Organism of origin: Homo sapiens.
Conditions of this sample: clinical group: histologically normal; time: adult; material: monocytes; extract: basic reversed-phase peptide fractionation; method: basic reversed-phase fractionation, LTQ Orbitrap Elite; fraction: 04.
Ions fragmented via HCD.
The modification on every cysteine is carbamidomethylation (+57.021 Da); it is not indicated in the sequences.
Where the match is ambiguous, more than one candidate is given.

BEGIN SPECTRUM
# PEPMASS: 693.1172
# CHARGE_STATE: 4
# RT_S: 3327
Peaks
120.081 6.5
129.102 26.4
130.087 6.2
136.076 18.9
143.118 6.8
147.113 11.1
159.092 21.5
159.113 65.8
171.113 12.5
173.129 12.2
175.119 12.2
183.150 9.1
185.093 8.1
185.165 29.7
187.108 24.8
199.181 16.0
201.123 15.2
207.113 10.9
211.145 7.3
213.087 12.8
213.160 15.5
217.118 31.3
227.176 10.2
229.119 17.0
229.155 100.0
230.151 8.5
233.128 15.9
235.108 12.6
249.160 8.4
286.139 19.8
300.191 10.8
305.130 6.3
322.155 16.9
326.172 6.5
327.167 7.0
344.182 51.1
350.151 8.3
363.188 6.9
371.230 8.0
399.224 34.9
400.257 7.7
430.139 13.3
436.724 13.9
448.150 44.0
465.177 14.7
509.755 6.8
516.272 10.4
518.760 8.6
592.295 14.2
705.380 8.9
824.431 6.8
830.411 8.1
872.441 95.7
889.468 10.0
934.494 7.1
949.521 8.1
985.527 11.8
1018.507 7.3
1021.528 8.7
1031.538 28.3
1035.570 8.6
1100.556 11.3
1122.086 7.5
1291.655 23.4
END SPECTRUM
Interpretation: SVIVETVYTHVLHPYPTQITQSEK
Probability: 0.90
Theoretical neutral mass: 2768.4385 Da
Cleavages seen: 11 of 23
From protein: Dolichyl-diphosphooligosaccharide--protein glycosyltransferase subunit 1 (RPN1, P04843)
Species: Homo sapiens
Precursor neutral mass: 2768.440 Da
Order not fixed by the main ion series: S1-V2, V4-V7, Y8-T9, H10-H13, P14-Y15, T17-Q18, T20-Q21, S22-E23
Assignments:
147.113: y1
363.188: y3
592.295: y5
705.380: y6
934.494: y8
1031.538: y9
516.272: y9 2+
1291.655: y11
889.468: y15 2+
1021.528: y17 2+
187.108: b2
300.191: b3
129.102: y1-H2O
130.087: y1-NH3
159.113: a2
327.167: int(PTQ)
136.076: imm Y